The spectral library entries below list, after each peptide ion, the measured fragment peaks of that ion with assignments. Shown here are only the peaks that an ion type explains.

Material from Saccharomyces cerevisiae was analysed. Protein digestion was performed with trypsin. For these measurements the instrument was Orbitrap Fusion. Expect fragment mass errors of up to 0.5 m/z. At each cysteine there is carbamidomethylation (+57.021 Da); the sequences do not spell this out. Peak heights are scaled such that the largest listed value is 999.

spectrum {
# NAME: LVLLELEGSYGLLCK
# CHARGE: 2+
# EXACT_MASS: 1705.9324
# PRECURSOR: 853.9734
# m/z,интенсивность,отнесение
307.12,225,y2
420.21,297,y3
533.28,310,y4
540.34,113,a5
568.35,150,b5
590.40,641,y5
591.41,192,y5 isotope
681.45,172,b6
748.12,261,y13 2+
753.44,462,y6
754.46,187,y6 isotope
810.54,744,b7
840.51,432,y7
844.91,440,precursor-H2O 2+
897.49,999,y8
898.50,400,y8 isotope
936.65,149,b9-H2O
954.59,165,b9
1026.55,477,y9
1027.59,360,y9 isotope
1099.63,231,b10-H2O
1139.63,282,y10
1140.64,182,y10 isotope
1174.66,191,b11
1268.67,272,y11
1269.69,182,y11 isotope
1287.78,248,b12
1288.78,147,b12 isotope
1382.81,115,b13-H2O
1400.93,135,b13
1401.90,148,b13 isotope
}
Match probability: 0.99

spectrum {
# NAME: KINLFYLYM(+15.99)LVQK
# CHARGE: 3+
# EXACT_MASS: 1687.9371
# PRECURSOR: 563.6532
# m/z,интенсивность,отнесение
257.20,60,y2-H2O
258.17,73,y2-NH3
275.16,121,y2
317.89,39,y5 2+
374.27,196,y3
375.26,43,y3 isotope
390.41,103,b6 2+
399.40,292,y6 2+
446.96,232,b7 2+
455.74,143,y7 2+
469.36,144,b4
487.31,196,y4
528.43,269,b8 2+
537.57,134,y8 2+
601.98,188,b9 2+
616.40,327,b5
634.40,337,y5
635.40,121,y5 isotope
658.66,257,b10 2+
708.17,451,b11 2+
772.21,999,b12 2+
779.49,590,b6
797.48,662,y6
798.46,306,y6 isotope
892.60,275,b7
893.56,168,b7 isotope
910.59,121,y7
911.59,52,y7 isotope
1055.64,43,b8
1073.60,39,y8
1074.62,25,y8 isotope
}
Match probability: 0.99

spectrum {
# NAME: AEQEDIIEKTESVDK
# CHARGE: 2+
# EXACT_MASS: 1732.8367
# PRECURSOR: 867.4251
# m/z,интенсивность,отнесение
262.11,104,y2
329.23,119,b3
441.24,200,b4-NH3
448.37,275,y4
458.21,151,b4
555.28,102,b5-H2O
573.23,118,b5
577.24,92,y5
678.40,300,y6
686.39,284,b6
831.97,530,y14 2+
917.52,183,y8-H2O
928.54,144,b8
935.58,473,y8
936.52,109,y8 isotope
1030.62,71,y9-H2O
1048.67,999,y9
1049.58,87,y9 isotope
1157.72,121,b10
1161.74,316,y10
1162.71,269,y10 isotope
1276.83,228,y11
1277.75,130,y11 isotope
1286.66,250,b11
1287.62,130,b11 isotope
1373.78,110,b12
1454.87,78,b13-H2O
}
Match probability: 0.99

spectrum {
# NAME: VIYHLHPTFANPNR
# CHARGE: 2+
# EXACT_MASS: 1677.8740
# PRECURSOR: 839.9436
# m/z,интенсивность,отнесение
386.17,46,y3
482.17,25,y4-H2O
485.28,63,a4
500.39,55,y4
513.27,186,b4
514.22,51,b4 isotope
571.17,78,y5
598.39,156,a5
626.39,374,b5
627.38,125,b5 isotope
718.54,92,y6
725.13,81,y12-H2O 2+
733.96,180,y12 2+
735.35,206,a6
763.43,481,b6
764.36,243,b6 isotope
819.28,90,y7
898.50,54,y8-H2O
916.54,999,y8
917.51,380,y8 isotope
1035.45,34,y9-H2O
1053.59,881,y9
1054.56,325,y9 isotope
1149.68,25,y10-NH3
1166.61,181,y10
1167.66,123,y10 isotope
1179.61,29,b10
1293.69,39,b11
1303.68,33,y11
}
Match probability: 0.99